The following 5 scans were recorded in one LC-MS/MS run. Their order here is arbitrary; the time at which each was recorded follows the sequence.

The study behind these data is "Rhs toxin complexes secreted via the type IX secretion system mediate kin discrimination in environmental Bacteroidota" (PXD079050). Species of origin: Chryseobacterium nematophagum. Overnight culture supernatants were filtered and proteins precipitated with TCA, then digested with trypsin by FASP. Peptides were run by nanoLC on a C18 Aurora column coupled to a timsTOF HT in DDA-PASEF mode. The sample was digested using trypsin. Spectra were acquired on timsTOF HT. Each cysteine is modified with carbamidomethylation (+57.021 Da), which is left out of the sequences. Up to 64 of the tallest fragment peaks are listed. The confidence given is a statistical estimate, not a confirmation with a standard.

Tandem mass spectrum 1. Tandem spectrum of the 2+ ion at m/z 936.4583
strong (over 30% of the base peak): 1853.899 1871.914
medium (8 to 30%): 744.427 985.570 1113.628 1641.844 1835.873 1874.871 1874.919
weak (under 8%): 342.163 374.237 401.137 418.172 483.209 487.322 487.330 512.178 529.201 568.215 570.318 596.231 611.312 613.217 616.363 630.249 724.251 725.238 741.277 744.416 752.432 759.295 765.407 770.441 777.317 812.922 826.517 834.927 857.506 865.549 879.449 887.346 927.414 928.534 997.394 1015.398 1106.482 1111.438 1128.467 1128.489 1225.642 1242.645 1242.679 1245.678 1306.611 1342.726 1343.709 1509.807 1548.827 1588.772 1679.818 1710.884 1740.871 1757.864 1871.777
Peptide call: NDNGQTEQGALQQ(+0.98)LNIK
Confidence: 95%
Annotation:
374.237,y3
401.137,b4
487.322,y4
512.178,b5-NH3
529.201,b5
613.217,b6-NH3
616.363,y5
630.249,b6
741.277,b7-H2O
744.427,y6
759.295,b7
812.922,y15-H2O++
857.506,y7
879.449,y16++
887.346,b8
928.534,y8
985.570,y9
997.394,b10-H2O
1015.398,b10
1113.628,y10
1128.489,b11
1225.642,y11-NH3
1242.679,y11
1343.709,y12
1740.871,y16-NH3
1757.864,y16
1871.914,prec
tR = 38.0 min

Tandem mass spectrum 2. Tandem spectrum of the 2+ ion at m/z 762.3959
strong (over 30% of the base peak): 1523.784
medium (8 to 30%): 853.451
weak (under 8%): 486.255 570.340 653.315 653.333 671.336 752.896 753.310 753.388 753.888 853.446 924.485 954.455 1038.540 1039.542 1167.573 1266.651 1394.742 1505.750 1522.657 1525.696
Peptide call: EKVENAPADAPNIR
Confidence: 99%
Annotation:
486.255,b4
570.340,y5
653.333,b6-H2O
671.336,b6
753.388,prec-H2O++
753.888,prec-NH3++
853.451,y8
924.485,y9
954.455,b9
1038.540,y10
1039.542,y10 13C
1167.573,y11
1266.651,y12
1394.742,y13
1523.784,prec
tR = 24.3 min

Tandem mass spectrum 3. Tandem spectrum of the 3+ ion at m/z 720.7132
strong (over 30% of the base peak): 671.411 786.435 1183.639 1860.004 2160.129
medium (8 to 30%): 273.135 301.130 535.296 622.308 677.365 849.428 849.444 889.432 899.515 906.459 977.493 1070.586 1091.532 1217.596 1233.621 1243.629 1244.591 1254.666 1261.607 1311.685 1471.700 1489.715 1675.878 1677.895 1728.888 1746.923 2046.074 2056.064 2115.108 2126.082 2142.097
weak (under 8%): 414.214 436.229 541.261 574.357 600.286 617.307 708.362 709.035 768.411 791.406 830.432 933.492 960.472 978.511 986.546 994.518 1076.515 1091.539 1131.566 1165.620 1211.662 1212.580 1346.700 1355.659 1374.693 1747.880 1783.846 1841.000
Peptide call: NWLAHNLGANT(-18.01)SLDPNTLVK
Confidence: 85%
Alternatives: something unlisted [15%]
Annotation:
273.135,a2
301.130,b2
414.214,b3
436.229,internal LAHN
535.296,y10++
574.357,y5
622.308,b5
671.411,y6
786.435,y7
849.444,b7
889.432,b8-NH3
899.515,y8
906.459,b8
960.472,b9-NH3
977.493,b9
986.546,y9
1091.539,b10
1165.620,y11-H2O
1183.639,y11
1244.591,b12-NH3
1254.666,y12
1261.607,b12
1311.685,y13
1346.700,a13
1374.693,b13
1471.700,b14-H2O
1489.715,b14
1675.878,y16
1728.888,y17-H2O
1746.923,y17
1783.846,b17-H2O
1860.004,y18
2046.074,y19
2160.129,prec
tR = 45.5 min

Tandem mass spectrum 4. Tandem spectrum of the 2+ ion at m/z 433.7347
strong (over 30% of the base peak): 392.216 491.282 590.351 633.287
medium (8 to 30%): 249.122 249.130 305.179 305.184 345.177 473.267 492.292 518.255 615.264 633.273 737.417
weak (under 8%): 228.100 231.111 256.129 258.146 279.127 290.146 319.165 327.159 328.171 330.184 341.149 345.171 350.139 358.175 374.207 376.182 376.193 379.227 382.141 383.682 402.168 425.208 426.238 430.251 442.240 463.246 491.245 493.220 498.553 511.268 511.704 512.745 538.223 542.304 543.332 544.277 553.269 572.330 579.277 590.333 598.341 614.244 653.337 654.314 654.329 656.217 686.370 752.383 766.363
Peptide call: EFVVSSAK
Confidence: 99%
Annotation:
249.122,a2
305.184,y3
345.177,internal VSSA
358.175,b3-H2O
374.207,y4-H2O
376.182,b3
392.216,y4
473.267,y5-H2O
491.282,y5
544.277,b5-H2O
572.330,y6-H2O
590.351,y6
737.417,y7
tR = 30.4 min

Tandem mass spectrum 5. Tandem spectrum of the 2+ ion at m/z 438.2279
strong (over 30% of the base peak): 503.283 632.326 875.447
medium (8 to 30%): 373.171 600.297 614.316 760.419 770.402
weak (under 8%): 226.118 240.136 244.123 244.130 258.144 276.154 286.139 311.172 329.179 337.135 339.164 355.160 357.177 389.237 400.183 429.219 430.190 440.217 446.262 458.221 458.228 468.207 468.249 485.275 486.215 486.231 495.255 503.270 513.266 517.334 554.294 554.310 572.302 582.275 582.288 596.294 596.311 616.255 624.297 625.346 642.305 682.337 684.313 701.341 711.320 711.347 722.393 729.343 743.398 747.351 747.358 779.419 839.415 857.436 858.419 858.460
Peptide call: DKEGGLEK
Confidence: 99%
Annotation:
226.118,b2-H2O
244.130,b2
258.144,y2-H2O
276.154,y2
355.160,b3-H2O
357.177,internal EGGL
373.171,b3
389.237,y3
429.219,prec-H2O++
430.190,b4
446.262,y4
485.275,y5-H2O
503.283,y5
572.302,a6
582.288,b6-H2O
600.297,b6
614.316,y6-H2O
632.326,y6
701.341,a7
711.320,b7-H2O
729.343,b7
743.398,y7-NH3
760.419,y7
875.447,prec
tR = 18.7 min